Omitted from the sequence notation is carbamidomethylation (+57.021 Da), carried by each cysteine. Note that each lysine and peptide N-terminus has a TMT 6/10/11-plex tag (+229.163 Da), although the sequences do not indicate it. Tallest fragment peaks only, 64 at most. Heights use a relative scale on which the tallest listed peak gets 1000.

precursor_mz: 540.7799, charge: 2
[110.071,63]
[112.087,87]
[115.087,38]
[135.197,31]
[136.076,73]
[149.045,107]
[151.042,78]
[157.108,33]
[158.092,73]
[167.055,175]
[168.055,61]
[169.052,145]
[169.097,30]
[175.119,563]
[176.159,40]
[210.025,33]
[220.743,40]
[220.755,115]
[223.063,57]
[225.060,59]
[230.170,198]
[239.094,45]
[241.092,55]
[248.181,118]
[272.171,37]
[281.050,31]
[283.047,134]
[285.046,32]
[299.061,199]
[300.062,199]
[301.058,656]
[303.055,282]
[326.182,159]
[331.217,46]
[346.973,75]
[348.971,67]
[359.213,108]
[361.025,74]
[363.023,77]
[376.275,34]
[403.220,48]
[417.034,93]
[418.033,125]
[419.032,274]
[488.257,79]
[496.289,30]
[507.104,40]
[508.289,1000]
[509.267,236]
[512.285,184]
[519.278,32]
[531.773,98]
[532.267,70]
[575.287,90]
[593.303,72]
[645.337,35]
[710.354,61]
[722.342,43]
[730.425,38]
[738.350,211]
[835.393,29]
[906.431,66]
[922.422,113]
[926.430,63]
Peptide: EESYPAR, probability 99%
Theoretical neutral mass: 1079.5450 Da | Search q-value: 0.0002 | Protein's organism: Oceanidesulfovibrio marinus
Peak identities: 175.119: y1, 593.303: y5, 722.342: y6, 359.213: b1, 488.257: b2, 575.287: b3, 738.350: b4, 906.431: b6, 157.108: y1-H2O, 158.092: y1-NH3, 326.182: y3-NH3, 331.217: a1, 710.354: a4, 531.773: prec-H2O++, 532.267: prec-NH3++, 112.087: imm(R-NH3), 136.076: imm(Y), 230.170: tag ion

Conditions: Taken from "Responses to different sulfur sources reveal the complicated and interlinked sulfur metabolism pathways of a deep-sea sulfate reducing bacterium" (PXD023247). Sample origin: Oceanidesulfovibrio marinus. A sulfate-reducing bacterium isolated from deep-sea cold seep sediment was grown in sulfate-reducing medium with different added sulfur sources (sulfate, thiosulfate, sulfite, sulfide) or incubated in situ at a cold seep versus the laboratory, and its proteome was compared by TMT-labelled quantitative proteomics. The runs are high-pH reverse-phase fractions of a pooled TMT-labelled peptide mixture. Conditions of this sample: run type: fraction series; strain: CS1; material: cells. The digest was prepared with trypsin. Precursors were fragmented using HCD; instrument: Q Exactive Plus.